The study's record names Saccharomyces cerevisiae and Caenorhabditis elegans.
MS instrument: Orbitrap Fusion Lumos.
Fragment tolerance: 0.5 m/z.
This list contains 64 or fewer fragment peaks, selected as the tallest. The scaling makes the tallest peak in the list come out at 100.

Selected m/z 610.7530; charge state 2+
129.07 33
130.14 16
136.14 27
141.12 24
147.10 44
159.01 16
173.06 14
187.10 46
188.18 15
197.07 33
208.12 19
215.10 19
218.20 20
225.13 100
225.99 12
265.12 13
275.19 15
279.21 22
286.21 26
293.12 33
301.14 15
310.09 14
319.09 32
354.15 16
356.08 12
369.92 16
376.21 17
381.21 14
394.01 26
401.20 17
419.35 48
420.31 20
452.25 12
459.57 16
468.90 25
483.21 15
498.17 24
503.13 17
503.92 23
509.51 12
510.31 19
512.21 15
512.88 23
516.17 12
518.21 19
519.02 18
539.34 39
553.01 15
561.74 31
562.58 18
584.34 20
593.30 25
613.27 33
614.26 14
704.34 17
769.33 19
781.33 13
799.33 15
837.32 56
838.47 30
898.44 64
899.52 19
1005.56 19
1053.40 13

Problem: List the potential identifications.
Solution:
1. SHERPDDVS[+79.9663]V - 99%

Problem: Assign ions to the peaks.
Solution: 225.13 b2, 354.15 b3, 510.31 b4, 837.32 b7, 419.35 b7++, 187.10 y2-H3PO4, 286.21 y3-H3PO4, 401.20 y4-H3PO4, 516.17 y5-H3PO4, 613.27 y6-H3PO4, 769.33 y7-H3PO4, 898.44 y8-H3PO4, 704.34 b6-H2O, 1005.56 b9-H3PO4, 197.07 a2, 561.74 precursor-H3PO4++, 838.47 b7 M+1, 899.52 y8-H3PO4 M+1

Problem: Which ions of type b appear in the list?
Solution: b2, b3, b4 and b7.

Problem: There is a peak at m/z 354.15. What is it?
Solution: For m/z 354.15, the assignment is b3: the first 3 residues (SHE), charge 1+.

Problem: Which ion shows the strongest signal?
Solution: The ion b2 accounts for m/z 225.13: the first 2 residues (SH), charge 1+.